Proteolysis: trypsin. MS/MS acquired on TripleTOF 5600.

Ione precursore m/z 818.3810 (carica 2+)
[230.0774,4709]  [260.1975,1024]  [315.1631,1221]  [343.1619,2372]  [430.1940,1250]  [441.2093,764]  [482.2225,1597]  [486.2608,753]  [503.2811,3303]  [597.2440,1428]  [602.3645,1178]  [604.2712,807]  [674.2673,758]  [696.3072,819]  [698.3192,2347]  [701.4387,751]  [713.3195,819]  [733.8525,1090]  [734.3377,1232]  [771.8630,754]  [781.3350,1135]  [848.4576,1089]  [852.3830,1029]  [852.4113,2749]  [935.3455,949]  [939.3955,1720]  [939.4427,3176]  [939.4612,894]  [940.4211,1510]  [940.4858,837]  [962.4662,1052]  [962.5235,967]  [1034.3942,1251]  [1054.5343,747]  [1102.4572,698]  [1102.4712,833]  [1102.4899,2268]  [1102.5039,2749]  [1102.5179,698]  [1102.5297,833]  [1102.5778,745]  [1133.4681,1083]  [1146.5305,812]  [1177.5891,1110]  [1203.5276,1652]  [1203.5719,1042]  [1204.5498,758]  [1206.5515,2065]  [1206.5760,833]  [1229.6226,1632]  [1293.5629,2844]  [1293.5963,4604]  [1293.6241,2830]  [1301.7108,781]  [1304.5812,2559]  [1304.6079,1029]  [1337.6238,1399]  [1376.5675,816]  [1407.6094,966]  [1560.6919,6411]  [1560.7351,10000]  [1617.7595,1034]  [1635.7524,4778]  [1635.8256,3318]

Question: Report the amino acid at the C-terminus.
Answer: Lysine, K.

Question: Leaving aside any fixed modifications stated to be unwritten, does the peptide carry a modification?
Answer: Yes, the following: oxidation on M8.

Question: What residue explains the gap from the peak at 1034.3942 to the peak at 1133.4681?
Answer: That is a gap of 99.0739, so it matches valine (V) (residue mass 99.0684).

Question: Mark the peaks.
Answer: 260.1975 (y2+); 503.2811 (y4+); 848.4576 (y7+); 1206.5760 (y10+); 1293.5963 (y11+); 230.0774 (b2+); 343.1619 (b3+); 430.1940 (b4+); 674.2673 (b6+); 935.3455 (b8+); 1034.3942 (b9+); 1133.4681 (b10+); 1376.5675 (b12+); 486.2608 (y4-NH3+); 315.1631 (a3+); 1635.7524 (parent+)

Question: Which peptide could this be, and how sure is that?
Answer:
#1 DNISDENM(ox)VVNELK, probability 0.99

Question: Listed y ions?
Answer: y2, y4, y7, y10 and y11.

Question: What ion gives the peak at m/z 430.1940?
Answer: mz=430.1940; ion=b4+; description=the first 4 residues (DNIS), charge 1+

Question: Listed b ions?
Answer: b2, b3, b4, b6, b8, b9, b10 and b12.